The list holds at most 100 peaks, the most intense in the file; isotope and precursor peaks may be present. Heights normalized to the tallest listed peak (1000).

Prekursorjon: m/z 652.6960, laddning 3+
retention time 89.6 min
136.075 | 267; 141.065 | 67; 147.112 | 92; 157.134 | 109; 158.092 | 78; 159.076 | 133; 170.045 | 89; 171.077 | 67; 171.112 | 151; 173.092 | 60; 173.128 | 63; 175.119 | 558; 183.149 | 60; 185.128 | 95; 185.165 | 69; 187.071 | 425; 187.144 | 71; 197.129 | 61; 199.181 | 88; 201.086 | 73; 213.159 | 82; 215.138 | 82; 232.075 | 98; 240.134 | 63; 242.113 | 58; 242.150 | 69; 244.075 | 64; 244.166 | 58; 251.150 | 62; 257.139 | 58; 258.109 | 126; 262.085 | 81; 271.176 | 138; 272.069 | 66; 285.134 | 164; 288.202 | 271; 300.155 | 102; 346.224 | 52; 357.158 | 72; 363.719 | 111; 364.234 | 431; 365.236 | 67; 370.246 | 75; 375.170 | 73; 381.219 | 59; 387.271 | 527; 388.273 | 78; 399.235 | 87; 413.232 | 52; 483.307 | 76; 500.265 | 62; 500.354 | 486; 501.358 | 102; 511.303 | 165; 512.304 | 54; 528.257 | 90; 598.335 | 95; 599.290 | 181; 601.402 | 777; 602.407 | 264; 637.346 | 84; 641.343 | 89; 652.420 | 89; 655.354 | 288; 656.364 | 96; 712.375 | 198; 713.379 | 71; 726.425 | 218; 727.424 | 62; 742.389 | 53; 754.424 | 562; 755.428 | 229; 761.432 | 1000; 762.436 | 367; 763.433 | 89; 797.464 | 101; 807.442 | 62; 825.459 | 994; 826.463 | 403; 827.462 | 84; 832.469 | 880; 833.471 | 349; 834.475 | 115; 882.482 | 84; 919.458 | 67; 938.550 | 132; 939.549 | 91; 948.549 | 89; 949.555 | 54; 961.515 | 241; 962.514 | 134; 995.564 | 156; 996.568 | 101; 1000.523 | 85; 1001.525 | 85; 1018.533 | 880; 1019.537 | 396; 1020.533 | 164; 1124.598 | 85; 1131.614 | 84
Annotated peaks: AL-CO internal (157.134), y1-NH3 (158.092), GE-CO internal (159.076), VA internal (171.112), EA-CO internal (173.092), y1 (175.119), AL internal (185.128), IV-CO internal (185.165), GE internal (187.071), TI-CO internal (187.144), TI-H2O internal (197.129), a2 (199.181), EA internal (201.086), IV internal (213.159), TI internal (215.138), AC(cam) internal (232.075), ALG internal (242.150), C(cam)T-H2O internal (244.075), IH internal (251.150), HF-CO internal (257.139), GEA internal (258.109), C(cam)T internal (262.085), y2-NH3 (271.176), HF internal (285.134), y2 (288.202), LGE internal (300.155), b3-H2O (346.224), C(cam)TI-H2O internal (357.158), b3 (364.234), b3 isotope (365.236), y3-NH3 (370.246), C(cam)TI internal (375.170), y6++ (381.219), y3 (387.271), y3 isotope (388.273), b8++ (413.232), a4 (483.307), y4 (500.354), y4 isotope (501.358), b4 (511.303), b4 isotope (512.304), b5 (598.335), y5 (601.402), y5 isotope (602.407), b6-H2O (637.346), b6 (655.354), a7 (726.425), a7 isotope (727.424), b7 (754.424), b7 isotope (755.428), y6 (761.432), y6 isotope (762.436), y6 2nd isotope (763.433), a8 (797.464), b8 (825.459), b8 isotope (826.463), b8 2nd isotope (827.462), y7 (832.469), y7 isotope (833.471), y7 2nd isotope (834.475), b17-H2O++ (882.482), b9 (938.550), b9 isotope (939.549), y8 (961.515), y8 isotope (962.514), b10 (995.564), b10 isotope (996.568), y9-H2O (1000.523), y9-H2O isotope (1001.525), y9 (1018.533), y9 isotope (1019.537), y9 2nd isotope (1020.533), b11 (1124.598), y10 (1131.614)
Call: LIHFSGVALGEAC(cam)TIVLR (confidence 0.99)
Mods: carbamidomethylation on C13; Molecular formula: C88H146N24O24S; Calculated mass: 1955.0663 Da; Precursor error: -0.0 ppm; Intensity explained: 87%; Cleavages seen: 15 of 17; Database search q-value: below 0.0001; From protein: T-complex protein 1 subunit beta (CCT2, P78371); Protein positions: 359-376; Neutral mass: 1955.066 Da

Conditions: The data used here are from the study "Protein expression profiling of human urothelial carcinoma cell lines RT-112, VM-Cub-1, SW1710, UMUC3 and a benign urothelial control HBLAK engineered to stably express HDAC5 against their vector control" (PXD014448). The sample is from Homo sapiens. The sample: strain: UM-UC-3; material: cultured cells; genotype: HDAC5 overexpression (lentiviral); health: urothelial carcinoma; medium: DMEM GlutaMAX with 10% fetal calf serum. For digestion, trypsin was used. Setup: Q Exactive, HCD.